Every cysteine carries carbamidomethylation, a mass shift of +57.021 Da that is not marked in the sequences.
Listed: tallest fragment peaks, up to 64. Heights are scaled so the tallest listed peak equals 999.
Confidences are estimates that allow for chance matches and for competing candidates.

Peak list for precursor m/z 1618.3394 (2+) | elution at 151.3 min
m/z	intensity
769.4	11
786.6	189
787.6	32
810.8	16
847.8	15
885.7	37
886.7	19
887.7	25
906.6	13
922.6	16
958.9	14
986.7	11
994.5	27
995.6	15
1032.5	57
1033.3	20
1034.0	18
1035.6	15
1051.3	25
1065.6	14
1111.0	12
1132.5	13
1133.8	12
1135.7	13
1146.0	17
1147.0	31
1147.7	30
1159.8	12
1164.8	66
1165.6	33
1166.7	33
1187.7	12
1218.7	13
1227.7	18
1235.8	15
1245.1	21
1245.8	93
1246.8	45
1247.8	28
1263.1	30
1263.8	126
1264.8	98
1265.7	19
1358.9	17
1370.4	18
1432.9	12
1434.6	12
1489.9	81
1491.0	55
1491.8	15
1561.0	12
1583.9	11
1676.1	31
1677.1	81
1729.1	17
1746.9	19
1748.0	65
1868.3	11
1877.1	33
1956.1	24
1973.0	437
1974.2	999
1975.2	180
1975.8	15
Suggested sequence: VMQELTEYGLVPEAWGGETIFVPLSALTGK, good, 90%
Elemental formula: C149H231N33O45S
Calculated monoisotopic mass: 3234.6523 Da
Intensity explained: 40%
Cleavages seen: 7 of 29
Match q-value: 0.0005
Species: Bacillus subtilis
Order not fixed by the main ion series: V1-Y8, G9-L10, P12-A14, W15-I20, P23-K30
Matched peaks: 786.6 y8; 787.6 y8 isotope; 885.7 y9; 886.7 y9 isotope; 994.5 b8; 995.6 b8 isotope; 1032.5 y10; 1033.3 y10 isotope; 1147.7 b10-17; 1164.8 b10; 1165.6 b10 isotope; 1245.8 b11-18; 1263.8 b11; 1264.8 b11 isotope; 1489.9 y15 or b13; 1676.1 y16; 1956.1 y19-17; 1973.0 y19

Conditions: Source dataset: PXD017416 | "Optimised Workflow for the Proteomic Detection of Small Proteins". The biological material was derived from Bacillus subtilis subsp. subtilis str. 168. Conditions of this sample: strain: 168 trp+; material: cells; extract: trypsin digest; method: LTQ Orbitrap Elite, CID. Proteins were proteolysed with trypsin. Peptide fragmentation: CID. Low-resolution MS/MS; allow 0.5 m/z on fragment masses.